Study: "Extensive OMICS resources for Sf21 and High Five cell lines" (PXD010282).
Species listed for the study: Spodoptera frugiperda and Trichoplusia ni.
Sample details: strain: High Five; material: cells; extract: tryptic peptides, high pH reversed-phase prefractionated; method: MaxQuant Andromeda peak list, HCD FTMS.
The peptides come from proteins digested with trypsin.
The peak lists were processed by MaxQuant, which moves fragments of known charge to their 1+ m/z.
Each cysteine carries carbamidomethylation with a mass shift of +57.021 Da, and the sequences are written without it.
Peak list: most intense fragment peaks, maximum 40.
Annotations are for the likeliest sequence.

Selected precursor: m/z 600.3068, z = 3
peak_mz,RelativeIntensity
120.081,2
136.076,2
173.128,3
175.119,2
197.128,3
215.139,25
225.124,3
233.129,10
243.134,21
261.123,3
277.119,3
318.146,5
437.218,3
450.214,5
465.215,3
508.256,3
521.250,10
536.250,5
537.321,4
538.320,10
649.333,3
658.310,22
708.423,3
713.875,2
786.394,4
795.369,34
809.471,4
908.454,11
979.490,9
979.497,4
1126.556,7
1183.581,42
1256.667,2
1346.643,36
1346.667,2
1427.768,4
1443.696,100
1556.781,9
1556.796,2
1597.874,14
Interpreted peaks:
m/z 120.081: immonium F
m/z 136.076: immonium Y
m/z 175.119: y1
m/z 215.139: a2
m/z 225.124: b2-H2O
m/z 233.129: internal PY-CO
m/z 243.134: b2
m/z 261.123: internal PY
m/z 318.146: internal PYG
m/z 450.214: y4
m/z 465.215: internal PYGF
m/z 521.250: y5
m/z 536.250: internal PYGFA
m/z 649.333: internal PYGFAI
m/z 658.310: y6
m/z 795.369: y7
m/z 908.454: y8
m/z 979.490: y9
m/z 1126.556: y10
m/z 1183.581: y11
m/z 1346.643: y12
m/z 1443.696: y13
m/z 1556.781: y14
Candidate: ELLPYGFAIHHAGMSR
Conf.: very strong
Modifications: none
Chemical formula: C82H123N23O21S
Calculated mass: 1797.8985 Da
Explained intensity: 84%
Cleavages seen: 12 of 15
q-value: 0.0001
Neutral mass: 1797.899 Da